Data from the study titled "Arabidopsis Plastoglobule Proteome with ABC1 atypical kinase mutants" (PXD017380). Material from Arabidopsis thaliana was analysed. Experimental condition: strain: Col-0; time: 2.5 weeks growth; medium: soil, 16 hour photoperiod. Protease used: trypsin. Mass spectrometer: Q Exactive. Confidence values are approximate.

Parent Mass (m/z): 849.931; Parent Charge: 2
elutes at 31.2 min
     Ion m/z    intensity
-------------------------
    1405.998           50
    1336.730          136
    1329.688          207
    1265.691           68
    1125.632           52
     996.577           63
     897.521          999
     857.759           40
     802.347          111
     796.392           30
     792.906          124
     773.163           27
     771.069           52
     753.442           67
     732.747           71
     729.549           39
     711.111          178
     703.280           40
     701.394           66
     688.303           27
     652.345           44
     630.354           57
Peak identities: 897.521: y10; 1329.688: y14; 1336.730: y15-64; 792.906: y17^2+; 802.347: b8; 1265.691: y14-64; 701.394: y8; 996.577: y11; 630.354: y7; 1125.632: y12; 703.280: b7
Candidate: NPSAGM(+15.99)EVPVAGGGNVVK
ID confidence: 0.90
Alternatives: none
PTMs: oxidation on M6 | Calculated monoisotopic mass: 1697.8407 Da | Bond coverage: 7 of 17 | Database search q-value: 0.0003 | Neutral mass: 1697.847 Da | Order taken from the database: P2-A4, G5-M6, P9-V10, G12-K18